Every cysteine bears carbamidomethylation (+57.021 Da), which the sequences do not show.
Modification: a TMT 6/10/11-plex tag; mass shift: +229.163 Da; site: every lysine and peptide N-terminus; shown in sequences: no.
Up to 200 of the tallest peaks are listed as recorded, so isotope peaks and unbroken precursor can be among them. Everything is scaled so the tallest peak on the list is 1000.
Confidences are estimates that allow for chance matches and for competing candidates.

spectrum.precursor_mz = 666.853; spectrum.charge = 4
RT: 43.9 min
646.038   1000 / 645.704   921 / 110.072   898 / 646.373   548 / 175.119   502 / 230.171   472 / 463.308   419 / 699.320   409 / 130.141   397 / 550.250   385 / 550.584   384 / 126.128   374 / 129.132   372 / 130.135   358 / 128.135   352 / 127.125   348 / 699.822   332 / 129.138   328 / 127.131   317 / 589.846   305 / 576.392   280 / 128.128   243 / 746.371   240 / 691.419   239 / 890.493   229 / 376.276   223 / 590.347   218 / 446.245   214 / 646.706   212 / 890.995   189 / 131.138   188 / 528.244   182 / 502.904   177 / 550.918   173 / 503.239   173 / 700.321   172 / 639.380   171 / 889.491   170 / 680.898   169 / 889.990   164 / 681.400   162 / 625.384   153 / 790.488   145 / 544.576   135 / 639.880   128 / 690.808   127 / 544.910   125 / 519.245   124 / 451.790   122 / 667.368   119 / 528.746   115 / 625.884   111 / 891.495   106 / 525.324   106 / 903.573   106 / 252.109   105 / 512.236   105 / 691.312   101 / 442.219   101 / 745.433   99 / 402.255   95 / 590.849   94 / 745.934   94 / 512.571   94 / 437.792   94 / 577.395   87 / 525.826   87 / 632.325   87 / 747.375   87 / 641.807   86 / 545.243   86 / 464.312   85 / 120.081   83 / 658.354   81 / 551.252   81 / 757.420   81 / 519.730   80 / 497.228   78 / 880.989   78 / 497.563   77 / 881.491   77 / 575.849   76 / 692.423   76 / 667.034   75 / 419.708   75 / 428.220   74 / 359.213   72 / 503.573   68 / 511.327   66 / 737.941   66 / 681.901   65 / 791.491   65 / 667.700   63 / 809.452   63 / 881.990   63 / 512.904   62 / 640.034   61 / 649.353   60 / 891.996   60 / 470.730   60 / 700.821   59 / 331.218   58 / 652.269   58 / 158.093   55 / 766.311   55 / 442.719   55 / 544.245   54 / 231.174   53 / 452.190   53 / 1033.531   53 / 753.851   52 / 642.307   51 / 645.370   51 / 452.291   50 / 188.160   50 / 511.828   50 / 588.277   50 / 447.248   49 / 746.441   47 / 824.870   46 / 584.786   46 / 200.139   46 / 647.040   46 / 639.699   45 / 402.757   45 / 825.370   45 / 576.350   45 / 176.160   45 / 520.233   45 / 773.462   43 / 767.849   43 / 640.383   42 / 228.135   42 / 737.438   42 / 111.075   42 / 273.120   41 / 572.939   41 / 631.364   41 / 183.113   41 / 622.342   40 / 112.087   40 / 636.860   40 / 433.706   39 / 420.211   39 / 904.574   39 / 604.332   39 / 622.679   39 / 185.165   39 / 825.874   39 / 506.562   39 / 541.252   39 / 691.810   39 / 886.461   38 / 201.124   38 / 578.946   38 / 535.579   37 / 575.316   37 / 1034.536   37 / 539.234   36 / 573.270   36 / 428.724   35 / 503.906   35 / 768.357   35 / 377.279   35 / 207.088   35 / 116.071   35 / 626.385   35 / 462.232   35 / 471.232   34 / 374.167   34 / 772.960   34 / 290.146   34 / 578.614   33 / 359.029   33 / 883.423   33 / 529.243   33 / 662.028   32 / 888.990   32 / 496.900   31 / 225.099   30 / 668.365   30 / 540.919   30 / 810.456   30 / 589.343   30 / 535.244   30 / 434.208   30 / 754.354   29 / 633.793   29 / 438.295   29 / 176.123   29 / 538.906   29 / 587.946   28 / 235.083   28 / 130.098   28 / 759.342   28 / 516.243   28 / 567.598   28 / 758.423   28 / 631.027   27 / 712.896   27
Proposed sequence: ECINHGDLNDHNILVDLSK
P(correct): 99%
Molecular formula: C108[13C]8H188N30[15N]2O37S | Theoretical neutral mass: 2663.3743 Da | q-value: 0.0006 | Stretches of unproven order: none
Annotated peaks: 376.276 y1, 463.308 y2, 576.392 y3, 691.419 y4, 790.488 y5, 903.573 y6, 359.213 b1, 519.245 b2, 632.325 b3, 746.371 b4, 883.423 b5, 442.219 b5 2+, 470.730 b6 2+, 528.244 b7 2+, 584.786 b8 2+, 641.807 b9 2+, 699.320 b10 2+, 767.849 b11 2+, 512.236 b11 3+, 824.870 b12 2+, 550.250 b12 3+, 587.946 b13 3+, 773.462 y5-NH3, 625.384 y9-H2O 2+, 433.706 b5-NH3 2+, 519.730 b7-NH3 2+, 690.808 b10-NH3 2+, 759.342 b11-NH3 2+, 331.218 a1, 604.332 a3, 183.113 int. LS-H2O, 200.139 int. IN-CO, 201.124 int. LS, 228.135 int. IN, 252.109 int. NH, 110.072 imm. H, 230.171 cleaved tag, 126.128 tag reporter, 127.125 tag reporter, 127.131 tag reporter, 128.128 tag reporter, 128.135 tag reporter, 129.132 tag reporter, 129.138 tag reporter, 130.135 tag reporter, 130.141 tag reporter, 131.138 tag reporter, 111.075 imm. H isotope, 231.174 cleaved tag isotope, 377.279 y1 isotope, 434.208 b5-NH3 2+ isotope, 442.719 b5 2+ isotope, 464.312 y2 isotope, 471.232 b6 2+ isotope, 512.571 b11 3+ isotope, 512.904 b11 3+ 2nd isotope, 520.233 b7-NH3 2+ isotope, 528.746 b7 2+ isotope, 529.243 b7 2+ 2nd isotope, 550.584 b12 3+ isotope, 550.918 b12 3+ 2nd isotope, 551.252 b12 3+ 3rd isotope, 577.395 y3 isotope, 588.277 b13 3+ isotope, 625.884 y9-H2O 2+ isotope, 626.385 y9-H2O 2+ 2nd isotope, 642.307 b9 2+ isotope, 691.312 b10-NH3 2+ isotope, 691.810 b10-NH3 2+ 2nd isotope, 692.423 y4 isotope, 699.822 b10 2+ isotope, 700.321 b10 2+ 2nd isotope, 700.821 b10 2+ 3rd isotope, 747.375 b4 isotope, 768.357 b11 2+ isotope, 791.491 y5 isotope, 825.370 b12 2+ isotope, 825.874 b12 2+ 2nd isotope, 904.574 y6 isotope

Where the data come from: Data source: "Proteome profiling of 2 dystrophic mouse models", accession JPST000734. Sample source (organism): Mus musculus. Sample conditions: strain: C57BL/6 background; material: tibialis anterior muscle; health: mixed: healthy and Duchenne muscular dystrophy models; multiplexed genotypes: wild type, mdx, mdx52 (3 mice each); fraction: IEF fraction 48. Proteins were digested with trypsin. The peptide ions were fragmented by HCD; the mass spectrometer was Q Exactive.